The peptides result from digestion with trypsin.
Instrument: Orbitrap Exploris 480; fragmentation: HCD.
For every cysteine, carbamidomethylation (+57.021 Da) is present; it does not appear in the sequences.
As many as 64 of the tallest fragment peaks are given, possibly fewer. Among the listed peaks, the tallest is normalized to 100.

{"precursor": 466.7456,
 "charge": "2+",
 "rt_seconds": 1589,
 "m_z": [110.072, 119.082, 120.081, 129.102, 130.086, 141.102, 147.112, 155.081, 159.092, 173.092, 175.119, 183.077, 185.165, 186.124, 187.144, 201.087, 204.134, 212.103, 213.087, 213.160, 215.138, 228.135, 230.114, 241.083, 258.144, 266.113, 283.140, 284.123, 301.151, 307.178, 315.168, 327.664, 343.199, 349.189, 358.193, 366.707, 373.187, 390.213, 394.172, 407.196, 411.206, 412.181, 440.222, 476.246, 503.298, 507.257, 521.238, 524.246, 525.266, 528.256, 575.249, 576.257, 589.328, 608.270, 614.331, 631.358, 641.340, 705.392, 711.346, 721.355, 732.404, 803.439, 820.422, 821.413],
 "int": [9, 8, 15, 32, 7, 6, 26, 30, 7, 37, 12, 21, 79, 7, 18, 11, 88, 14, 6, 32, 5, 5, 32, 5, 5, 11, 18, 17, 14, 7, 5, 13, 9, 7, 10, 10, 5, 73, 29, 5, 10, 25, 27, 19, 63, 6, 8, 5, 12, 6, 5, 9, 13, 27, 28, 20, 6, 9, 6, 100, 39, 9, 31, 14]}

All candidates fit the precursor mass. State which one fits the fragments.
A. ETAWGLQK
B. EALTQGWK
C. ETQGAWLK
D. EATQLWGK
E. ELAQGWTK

D. Matched b and y ions by option: 3 for A, 6 for B, 2 for C, 9 for D and 2 for E.

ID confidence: 0.99
Ion assignments: 129.102: y1-H2O | 130.086: y1-NH3 | 147.112: y1 | 159.092: imm. W | 173.092: a2 | 183.077: b2-H2O | 186.124: y2-H2O | 201.087: b2 | 204.134: y2 | 212.103: TQ-H2O internal | 230.114: TQ internal | 283.140: ATQ-H2O internal | 284.123: b3-H2O | 301.151: ATQ internal | 343.199: TQL internal | 358.193: y6-NH3++ | 366.707: y6++ | 373.187: y3-NH3 | 390.213: y3 | 412.181: b4-H2O | 503.298: y4 | 525.266: b5-H2O | 614.331: y5-NH3 | 631.358: y5 | 711.346: b6-H2O | 732.404: y6 | 803.439: y7